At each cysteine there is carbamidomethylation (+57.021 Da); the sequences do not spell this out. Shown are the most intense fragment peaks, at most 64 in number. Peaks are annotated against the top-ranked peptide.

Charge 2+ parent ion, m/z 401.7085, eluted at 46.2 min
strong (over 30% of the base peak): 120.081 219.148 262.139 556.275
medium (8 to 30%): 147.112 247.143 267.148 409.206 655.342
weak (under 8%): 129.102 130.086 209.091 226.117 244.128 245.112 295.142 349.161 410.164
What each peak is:
147.11  y1 +K
262.14  y2 +D
409.21  y3 +F
556.28  y4 +F
655.34  y5 +V
247.14  b2 +FV
129.10  y1-H2O
130.09  y1-NH3
244.13  y2-H2O
245.11  y2-NH3
219.15  a2
267.15  internal FF-CO
295.14  internal FF
120.08  imm F
Proposed sequence: FVFFDK, probability 99%
Modifications: none | Molecular formula: C42H55N7O9 | Calculated mass: 801.4061 Da | Explained intensity: 97% | Cleavages seen: 5 of 5 | Source protein: Vacuolar protein sorting-associated protein 11 homolog (VPS11, Q9H270) | Position in protein: 10-15 | Organism: Homo sapiens | Measured neutral mass: 801.402 Da

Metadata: The biological material was derived from Homo sapiens. Protease for the digest: trypsin. Fragmentation mode: HCD.